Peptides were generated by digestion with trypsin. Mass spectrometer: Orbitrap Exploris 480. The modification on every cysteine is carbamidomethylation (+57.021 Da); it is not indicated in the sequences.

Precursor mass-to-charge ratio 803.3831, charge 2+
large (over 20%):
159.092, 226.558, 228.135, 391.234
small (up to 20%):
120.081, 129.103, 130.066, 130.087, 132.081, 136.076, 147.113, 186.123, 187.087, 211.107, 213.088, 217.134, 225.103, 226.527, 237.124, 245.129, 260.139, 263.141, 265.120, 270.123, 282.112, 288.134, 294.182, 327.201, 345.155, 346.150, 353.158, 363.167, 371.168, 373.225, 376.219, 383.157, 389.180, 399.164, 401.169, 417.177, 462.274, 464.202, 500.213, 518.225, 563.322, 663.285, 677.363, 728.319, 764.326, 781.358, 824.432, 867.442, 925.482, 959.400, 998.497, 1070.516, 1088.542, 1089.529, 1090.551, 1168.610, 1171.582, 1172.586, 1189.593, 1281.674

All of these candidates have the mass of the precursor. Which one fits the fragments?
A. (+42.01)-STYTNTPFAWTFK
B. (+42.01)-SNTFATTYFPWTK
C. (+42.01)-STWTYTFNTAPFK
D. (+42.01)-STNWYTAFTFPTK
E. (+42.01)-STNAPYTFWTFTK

The answer is C. For the b and y ions, the match counts are 2 for A, 1 for B, 12 for C, 1 for D and 1 for E.

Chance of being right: 99%
Fragment matches: 120.081 imm F; 129.103 y(1)-H2O; 130.087 y(1)-NH3; 136.076 imm Y; 147.113 y(1); 159.092 imm W; 213.088 b(2)-H2O; 217.134 internal PF-CO; 237.124 internal TY-CO; 245.129 internal PF; 260.139 internal TW-CO; 265.120 internal TY; 270.123 internal TW-H2O; 288.134 internal TW; 294.182 y(2); 345.155 internal TFN-H2O; 363.167 internal TFN; 373.225 y(3)-H2O; 389.180 a(3); 391.234 y(3); 399.164 b(3)-H2O; 417.177 b(3); 462.274 y(4); 500.213 b(4)-H2O; 518.225 b(4); 563.322 y(5); 663.285 b(5)-H2O; 677.363 y(6); 764.326 b(6)-H2O; 824.432 y(7); 925.482 y(8); 1088.542 y(9); 1171.582 y(10)-H2O; 1172.586 y(10)-H2O isotope; 1189.593 y(10)